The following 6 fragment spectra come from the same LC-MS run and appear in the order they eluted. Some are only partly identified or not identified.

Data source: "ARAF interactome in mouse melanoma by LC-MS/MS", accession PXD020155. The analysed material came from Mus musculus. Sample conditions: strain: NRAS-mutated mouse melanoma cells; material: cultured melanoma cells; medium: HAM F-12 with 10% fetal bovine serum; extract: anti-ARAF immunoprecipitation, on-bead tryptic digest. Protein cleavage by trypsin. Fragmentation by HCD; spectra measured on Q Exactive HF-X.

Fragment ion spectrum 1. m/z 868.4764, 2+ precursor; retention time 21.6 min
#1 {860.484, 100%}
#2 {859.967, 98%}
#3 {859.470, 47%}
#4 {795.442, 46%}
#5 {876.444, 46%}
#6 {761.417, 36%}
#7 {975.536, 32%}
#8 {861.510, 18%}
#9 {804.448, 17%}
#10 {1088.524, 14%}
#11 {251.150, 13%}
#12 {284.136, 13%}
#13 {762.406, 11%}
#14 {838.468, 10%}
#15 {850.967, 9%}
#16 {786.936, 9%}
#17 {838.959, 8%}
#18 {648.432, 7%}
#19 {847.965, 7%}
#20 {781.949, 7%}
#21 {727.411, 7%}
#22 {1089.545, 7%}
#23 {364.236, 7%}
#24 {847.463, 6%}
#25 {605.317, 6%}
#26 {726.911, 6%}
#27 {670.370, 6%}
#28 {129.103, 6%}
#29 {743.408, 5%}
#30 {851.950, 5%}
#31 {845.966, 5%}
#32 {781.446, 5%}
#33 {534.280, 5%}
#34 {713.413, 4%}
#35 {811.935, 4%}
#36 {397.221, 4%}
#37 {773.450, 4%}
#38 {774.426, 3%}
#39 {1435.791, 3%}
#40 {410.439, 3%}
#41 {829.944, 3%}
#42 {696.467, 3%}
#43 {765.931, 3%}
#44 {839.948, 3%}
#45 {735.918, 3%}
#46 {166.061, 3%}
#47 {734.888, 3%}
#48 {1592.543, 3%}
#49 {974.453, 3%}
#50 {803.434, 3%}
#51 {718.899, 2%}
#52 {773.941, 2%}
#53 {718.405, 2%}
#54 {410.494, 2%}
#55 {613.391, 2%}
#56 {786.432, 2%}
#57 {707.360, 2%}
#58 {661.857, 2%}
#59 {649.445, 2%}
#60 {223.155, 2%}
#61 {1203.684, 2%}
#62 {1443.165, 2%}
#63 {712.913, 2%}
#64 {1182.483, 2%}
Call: IHIKRPDDRAHLHQ 0.99
Order not fixed by the main ion series: K4-R5, P6-D7
Peak identities:
859.97,p-17^2+
859.47,p-18^2+
795.44,b13^2+
876.44,y7
761.42,y6
975.54,b8
1088.52,y9
251.15,b2
284.14,y2
786.94,b13-17^2+
648.43,b5
727.41,b12^2+ M+1
364.24,b3
605.32,y5
726.91,b12^2+
670.37,b11^2+
743.41,y12^2+
534.28,y4
811.94,y13^2+
397.22,y3
1435.79,b12-17
734.89,y12-17^2+
974.45,y8-17
718.41,b12-17^2+
786.43,b13-18^2+
661.86,b11-17^2+
223.16,a2

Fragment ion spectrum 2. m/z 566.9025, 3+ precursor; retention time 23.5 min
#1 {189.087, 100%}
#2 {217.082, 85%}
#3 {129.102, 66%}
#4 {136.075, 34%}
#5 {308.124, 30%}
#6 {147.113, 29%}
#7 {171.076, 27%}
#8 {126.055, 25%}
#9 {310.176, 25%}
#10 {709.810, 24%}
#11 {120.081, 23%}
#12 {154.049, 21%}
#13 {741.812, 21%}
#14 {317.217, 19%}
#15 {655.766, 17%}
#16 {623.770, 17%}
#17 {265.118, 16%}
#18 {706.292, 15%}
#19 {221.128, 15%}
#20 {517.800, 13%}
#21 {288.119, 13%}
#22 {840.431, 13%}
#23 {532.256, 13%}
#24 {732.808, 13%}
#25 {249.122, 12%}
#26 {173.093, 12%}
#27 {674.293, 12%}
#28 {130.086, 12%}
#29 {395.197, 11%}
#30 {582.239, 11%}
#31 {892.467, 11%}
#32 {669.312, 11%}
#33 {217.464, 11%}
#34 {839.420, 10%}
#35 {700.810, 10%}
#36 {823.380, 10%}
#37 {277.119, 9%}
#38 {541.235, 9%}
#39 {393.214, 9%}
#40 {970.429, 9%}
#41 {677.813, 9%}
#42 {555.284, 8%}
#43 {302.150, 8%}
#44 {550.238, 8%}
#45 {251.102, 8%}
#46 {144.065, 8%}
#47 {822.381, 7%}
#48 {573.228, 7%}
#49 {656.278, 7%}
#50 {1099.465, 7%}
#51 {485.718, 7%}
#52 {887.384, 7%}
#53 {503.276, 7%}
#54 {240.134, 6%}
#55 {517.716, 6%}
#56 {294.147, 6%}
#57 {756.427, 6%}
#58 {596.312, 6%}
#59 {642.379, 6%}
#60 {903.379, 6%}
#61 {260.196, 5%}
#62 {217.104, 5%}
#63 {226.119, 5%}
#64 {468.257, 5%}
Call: SEATFEM(ox)SMHHTM(ox)K 0.60 / SEATFEMSM(ox)HHTM(ox)K 0.40
The peaks do not settle the modification site.
Peak identities (first sequence):
189.09,a2
217.08,b2
129.10,y1-18
147.11,y1
709.81,y12-64^2+
120.08,F immonium
741.81,y12^2+
655.77,y10^2+
623.77,y10-64^2+
706.29,y11^2+
221.13,int TF-28
288.12,b3
532.26,y4
732.81,y12-18^2+
249.12,int TF
173.09,int AT
674.29,y11-64^2+
130.09,y1-17
395.20,y3
582.24,y9^2+
669.31,y5
277.12,y2-17
550.24,y9-64^2+
573.23,y9-18^2+
1099.47,y9-64
485.72,y8-64^2+
887.38,y7
517.72,y8^2+
294.15,y2
468.26,y4-64

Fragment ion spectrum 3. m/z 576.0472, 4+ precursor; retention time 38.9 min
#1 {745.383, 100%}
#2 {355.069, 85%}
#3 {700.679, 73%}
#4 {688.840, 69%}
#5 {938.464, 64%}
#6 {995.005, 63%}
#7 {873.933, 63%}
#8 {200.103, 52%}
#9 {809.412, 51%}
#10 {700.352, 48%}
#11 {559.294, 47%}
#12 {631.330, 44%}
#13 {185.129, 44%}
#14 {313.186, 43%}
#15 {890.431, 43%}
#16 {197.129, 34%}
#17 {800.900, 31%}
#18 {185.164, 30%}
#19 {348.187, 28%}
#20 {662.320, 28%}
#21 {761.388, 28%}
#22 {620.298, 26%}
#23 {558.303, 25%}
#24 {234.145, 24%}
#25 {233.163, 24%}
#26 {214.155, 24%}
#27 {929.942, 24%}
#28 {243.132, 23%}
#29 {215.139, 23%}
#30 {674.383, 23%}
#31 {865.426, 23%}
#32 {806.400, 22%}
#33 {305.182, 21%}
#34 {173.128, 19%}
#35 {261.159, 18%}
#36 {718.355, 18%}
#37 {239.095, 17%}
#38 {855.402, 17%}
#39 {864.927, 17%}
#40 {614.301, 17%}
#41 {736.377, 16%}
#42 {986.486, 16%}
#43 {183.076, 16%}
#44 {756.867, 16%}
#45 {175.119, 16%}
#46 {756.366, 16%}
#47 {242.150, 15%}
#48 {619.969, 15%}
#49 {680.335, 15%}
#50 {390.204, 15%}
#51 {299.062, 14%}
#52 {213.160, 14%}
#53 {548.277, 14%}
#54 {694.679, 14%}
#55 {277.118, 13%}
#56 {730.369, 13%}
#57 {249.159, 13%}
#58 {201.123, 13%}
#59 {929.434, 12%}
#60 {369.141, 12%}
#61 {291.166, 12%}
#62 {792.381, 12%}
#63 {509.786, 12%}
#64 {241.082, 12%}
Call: IAQLEEQLDNETKERQAASK 0.99
Order not fixed by the main ion series: I1-A2, N10-E11, T12-A17, S19-K20
Peak identities:
745.38,y13^2+
688.84,y12^2+
938.46,y16^2+
995.01,y17^2+
873.93,y15^2+
200.10,int AQ
809.41,y14^2+
631.33,y11^2+
185.13,b2
313.19,b3
800.90,y14-17^2+
234.15,y2
214.16,int QL-28
929.94,y16-17^2+
243.13,int LE
215.14,int LE-28
865.43,y15-17^2+
305.18,y3
864.93,y15-18^2+
736.38,y13-18^2+
986.49,y17-17^2+
242.15,int QL
680.34,y12-17^2+
509.79,y9^2+

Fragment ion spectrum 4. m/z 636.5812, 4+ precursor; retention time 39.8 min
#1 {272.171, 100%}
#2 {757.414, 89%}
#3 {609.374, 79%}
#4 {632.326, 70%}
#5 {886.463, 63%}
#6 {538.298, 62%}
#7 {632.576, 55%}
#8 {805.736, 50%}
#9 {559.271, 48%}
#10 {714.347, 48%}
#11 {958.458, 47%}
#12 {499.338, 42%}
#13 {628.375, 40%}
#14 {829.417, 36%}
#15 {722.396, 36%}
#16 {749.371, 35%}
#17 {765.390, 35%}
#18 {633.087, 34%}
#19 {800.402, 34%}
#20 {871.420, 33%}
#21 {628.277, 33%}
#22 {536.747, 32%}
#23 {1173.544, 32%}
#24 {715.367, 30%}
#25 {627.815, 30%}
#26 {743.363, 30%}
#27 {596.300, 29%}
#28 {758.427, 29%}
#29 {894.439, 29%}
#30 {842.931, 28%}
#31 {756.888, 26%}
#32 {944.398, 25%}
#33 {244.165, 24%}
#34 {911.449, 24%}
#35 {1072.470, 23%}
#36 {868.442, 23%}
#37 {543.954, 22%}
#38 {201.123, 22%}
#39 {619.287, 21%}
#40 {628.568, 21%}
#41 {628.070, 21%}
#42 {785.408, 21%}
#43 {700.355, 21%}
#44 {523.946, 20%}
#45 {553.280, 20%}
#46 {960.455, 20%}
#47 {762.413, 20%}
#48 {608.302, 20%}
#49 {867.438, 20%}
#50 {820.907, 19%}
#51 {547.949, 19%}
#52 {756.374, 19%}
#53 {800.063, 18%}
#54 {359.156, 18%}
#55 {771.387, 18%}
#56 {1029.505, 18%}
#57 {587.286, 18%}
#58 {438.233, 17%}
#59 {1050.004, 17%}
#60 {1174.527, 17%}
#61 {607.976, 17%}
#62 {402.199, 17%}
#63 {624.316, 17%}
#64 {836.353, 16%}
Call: KGLFFEHDLRGQTQEEEVRPK 0.99
Order not fixed by the main ion series: G2-E6, L9-T13, V18-R19, P20-K21
Peak identities:
757.41,y6
632.33,p-17^4+
886.46,y7
632.58,p-17^4+ M+1
805.74,y20^3+
958.46,b16^2+
499.34,y4
628.38,y5
829.42,b14^2+
722.40,b6
765.39,b13^2+
596.30,b15^3+
842.93,y14^2+
756.89,b13-17^2+
244.17,y2
911.45,y15^2+
868.44,y7-18
785.41,y13^2+
523.95,y13^3+
553.28,b14^3+
820.91,b14-17^2+
359.16,int TQE
607.98,y15^3+

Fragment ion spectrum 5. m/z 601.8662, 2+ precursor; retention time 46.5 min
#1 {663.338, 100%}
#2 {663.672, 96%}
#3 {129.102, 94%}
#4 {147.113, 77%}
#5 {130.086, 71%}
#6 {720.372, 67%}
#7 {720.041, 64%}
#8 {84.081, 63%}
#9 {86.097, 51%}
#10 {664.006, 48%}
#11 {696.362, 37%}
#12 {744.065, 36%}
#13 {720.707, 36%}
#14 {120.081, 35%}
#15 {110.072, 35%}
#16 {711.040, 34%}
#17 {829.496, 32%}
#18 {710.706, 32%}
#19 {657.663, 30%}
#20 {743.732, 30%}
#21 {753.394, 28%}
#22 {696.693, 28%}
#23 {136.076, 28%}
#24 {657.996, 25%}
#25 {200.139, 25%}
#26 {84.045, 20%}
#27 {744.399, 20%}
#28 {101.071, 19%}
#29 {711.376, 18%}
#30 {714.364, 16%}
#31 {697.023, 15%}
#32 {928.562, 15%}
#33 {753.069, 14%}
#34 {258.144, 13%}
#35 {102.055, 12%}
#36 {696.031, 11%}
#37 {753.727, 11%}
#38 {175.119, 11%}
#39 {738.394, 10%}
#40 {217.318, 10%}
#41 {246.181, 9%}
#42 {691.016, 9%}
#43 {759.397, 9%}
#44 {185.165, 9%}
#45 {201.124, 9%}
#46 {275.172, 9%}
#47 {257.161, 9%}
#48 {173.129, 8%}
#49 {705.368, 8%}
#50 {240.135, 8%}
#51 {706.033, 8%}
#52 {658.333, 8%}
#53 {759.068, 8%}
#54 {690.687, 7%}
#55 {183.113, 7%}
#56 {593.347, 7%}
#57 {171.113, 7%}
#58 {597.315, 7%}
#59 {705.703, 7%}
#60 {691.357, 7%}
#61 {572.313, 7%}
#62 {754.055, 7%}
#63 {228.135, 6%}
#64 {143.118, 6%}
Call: VLRFIAEVQK 0.90
Order not fixed by the main ion series: V1-E7
Peak identities:
129.10,y1-18
147.11,y1
130.09,y1-17
84.08,K-17 immonium
86.10,L/I immonium
120.08,F immonium
829.50,b7
84.05,E-18 immonium
101.07,Q immonium
928.56,b8
258.14,y2-17
102.06,E immonium
185.17,a2
275.17,y2
257.16,y2-18
593.35,p-17^2+

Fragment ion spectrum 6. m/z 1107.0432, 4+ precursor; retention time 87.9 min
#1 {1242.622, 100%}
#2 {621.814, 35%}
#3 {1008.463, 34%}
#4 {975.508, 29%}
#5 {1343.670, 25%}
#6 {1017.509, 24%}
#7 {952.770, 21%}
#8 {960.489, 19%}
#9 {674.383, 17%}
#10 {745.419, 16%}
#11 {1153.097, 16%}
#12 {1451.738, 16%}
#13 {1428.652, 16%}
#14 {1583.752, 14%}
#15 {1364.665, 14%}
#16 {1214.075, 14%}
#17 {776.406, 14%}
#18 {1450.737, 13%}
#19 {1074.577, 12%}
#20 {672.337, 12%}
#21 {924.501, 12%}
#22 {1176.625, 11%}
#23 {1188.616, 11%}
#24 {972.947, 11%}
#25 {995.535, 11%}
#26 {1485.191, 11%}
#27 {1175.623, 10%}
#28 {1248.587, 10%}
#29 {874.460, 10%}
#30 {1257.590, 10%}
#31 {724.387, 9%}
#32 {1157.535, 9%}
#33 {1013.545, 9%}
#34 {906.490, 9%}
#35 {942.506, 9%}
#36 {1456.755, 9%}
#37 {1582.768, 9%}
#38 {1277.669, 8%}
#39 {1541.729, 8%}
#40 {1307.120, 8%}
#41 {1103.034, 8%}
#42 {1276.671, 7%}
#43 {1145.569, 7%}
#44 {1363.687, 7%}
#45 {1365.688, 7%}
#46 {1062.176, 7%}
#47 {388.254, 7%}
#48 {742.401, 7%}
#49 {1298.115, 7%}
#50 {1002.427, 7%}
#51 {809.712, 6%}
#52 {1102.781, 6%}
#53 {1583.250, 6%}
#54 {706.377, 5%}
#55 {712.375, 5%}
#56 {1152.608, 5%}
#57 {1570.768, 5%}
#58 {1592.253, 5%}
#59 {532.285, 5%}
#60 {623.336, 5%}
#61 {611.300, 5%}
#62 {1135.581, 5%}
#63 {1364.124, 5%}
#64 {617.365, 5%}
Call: (pyro)-QFYHSIQDLSGGSRQQEAPSNLSVNELLTPQGPSPFTQQR 0.90
Order not fixed by the main ion series: Q1-D8, L9-E17, P19-N21, P33-S34, P35-F36, T37-R40
Peak identities:
1242.62,y11
621.81,y11^2+
1008.46,b18^2+
1343.67,y12
1017.51,y9
952.77,b26^3+
960.49,y8
1428.65,b26^2+
1583.75,b29-17^2+
1214.08,b22^2+
776.41,y6
672.34,y12^2+
972.95,b17^2+
1485.19,b27^2+
1248.59,b23-18^2+
1257.59,b23^2+
1157.54,b21^2+
1456.76,y13
1541.73,b28^2+
1307.12,b24^2+
1103.03,p-17^4+ M+1
1145.57,y10
1298.12,b24-18^2+
1002.43,b8
809.71,b22^3+
1102.78,p-17^4+
1583.25,b29-18^2+
1592.25,b29^2+
532.29,y4
1364.12,b25^2+